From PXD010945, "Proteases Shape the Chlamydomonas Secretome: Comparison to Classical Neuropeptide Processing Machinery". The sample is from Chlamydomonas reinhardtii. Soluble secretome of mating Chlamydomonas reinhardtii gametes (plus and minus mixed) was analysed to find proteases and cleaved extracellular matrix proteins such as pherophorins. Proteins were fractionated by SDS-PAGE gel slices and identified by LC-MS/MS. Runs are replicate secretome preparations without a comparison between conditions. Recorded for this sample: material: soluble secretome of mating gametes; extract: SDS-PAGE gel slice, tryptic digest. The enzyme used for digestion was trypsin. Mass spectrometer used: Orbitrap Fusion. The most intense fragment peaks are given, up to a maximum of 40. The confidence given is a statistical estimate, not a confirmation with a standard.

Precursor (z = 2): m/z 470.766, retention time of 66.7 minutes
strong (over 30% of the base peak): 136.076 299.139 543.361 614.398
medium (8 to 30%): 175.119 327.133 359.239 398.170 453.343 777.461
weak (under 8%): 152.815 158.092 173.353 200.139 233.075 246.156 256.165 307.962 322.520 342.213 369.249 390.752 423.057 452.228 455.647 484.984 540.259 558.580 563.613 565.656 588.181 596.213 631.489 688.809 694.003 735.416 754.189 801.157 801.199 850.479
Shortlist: {"YYAAILAR": "very strong, 99%"}
Chemical formula: C45H69N11O11
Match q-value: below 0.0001
Assignments: 175.119: y1 +R | 246.156: y2 +A | 359.239: y3 +L | 543.361: y5 +AI | 614.398: y6 +A | 777.461: y7 +Y | 327.133: b2 +YY | 398.170: b3 +A | 158.092: y1-NH3 | 342.213: y3-NH3 | 299.139: a2 | 256.165: internal-AAI | 369.249: internal-AAIL | 136.076: imm(Y)